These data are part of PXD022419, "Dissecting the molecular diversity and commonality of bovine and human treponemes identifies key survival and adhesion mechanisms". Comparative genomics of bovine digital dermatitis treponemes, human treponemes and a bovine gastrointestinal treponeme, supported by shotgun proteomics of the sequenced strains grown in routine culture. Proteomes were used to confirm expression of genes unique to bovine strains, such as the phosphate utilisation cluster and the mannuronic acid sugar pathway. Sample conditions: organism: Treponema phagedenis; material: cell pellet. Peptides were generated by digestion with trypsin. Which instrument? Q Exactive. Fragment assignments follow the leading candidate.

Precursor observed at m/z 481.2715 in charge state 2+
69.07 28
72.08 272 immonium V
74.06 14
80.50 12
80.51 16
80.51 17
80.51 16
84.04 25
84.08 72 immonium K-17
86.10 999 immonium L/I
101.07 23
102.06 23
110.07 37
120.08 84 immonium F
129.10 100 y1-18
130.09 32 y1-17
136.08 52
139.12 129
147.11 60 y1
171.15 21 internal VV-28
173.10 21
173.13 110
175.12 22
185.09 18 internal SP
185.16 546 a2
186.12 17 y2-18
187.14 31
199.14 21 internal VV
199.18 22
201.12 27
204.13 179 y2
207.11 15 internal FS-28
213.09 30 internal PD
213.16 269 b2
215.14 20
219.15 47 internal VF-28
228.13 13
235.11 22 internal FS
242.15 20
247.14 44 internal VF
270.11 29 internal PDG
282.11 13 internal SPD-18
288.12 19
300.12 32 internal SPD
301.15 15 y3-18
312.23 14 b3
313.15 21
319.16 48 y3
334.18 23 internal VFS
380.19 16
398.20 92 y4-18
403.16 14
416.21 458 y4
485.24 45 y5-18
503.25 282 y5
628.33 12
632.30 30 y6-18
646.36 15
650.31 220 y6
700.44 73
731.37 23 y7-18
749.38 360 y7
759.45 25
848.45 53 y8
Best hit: IVVFSPDGK (confident)
Modified residues: none | Theoretical neutral mass: 960.5280 Da | Precursor mass error: +0.4 ppm | Explained intensity: 84% | Backbone bonds with an ion: 8 of 8 | Protein: Tetratricopeptide repeat protein (FUT82_11740, A0A0B7H223) | Location: 266-274 | Neutral mass: 960.528 Da | Order taken from the database: none